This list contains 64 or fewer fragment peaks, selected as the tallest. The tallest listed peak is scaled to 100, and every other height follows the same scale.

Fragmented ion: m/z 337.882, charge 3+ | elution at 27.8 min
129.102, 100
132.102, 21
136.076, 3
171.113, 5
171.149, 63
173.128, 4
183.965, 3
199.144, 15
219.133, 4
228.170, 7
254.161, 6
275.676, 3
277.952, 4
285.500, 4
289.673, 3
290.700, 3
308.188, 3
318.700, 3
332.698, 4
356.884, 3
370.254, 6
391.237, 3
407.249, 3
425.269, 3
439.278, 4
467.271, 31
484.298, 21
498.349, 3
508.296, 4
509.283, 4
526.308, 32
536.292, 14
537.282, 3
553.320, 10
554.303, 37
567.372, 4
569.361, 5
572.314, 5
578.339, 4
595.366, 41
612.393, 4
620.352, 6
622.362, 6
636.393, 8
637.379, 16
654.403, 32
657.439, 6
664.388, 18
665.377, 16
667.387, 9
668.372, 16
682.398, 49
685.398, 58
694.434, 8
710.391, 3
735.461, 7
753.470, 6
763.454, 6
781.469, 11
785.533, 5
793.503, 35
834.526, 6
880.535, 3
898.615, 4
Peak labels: y(1) (132.102); y(2) (219.133); y(6) (685.398); y(7)²⁺ (407.249); b(2) (199.144); b(5)²⁺ (290.700); b(7) (793.503); b(8) (880.535); y(6)-H2O (667.387); y(6)-NH3 (668.372); a(2) (171.149); internal-PRVN (467.271); internal-PRVNS (554.303)
First choice: VVKPRVNSL
Confidence: 99%
Next best: -
Modifications: none
Theoretical neutral mass: 1010.6237 Da
Share of listed intensity explained: 36%
Backbone bonds with an ion: 5 of 8
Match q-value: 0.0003

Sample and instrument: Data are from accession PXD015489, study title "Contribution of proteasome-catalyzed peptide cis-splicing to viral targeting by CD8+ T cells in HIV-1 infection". Species: Homo sapiens. Take into account that no protease digestion was applied to these peptides. Tandem mass spectra were obtained on Orbitrap Fusion Lumos.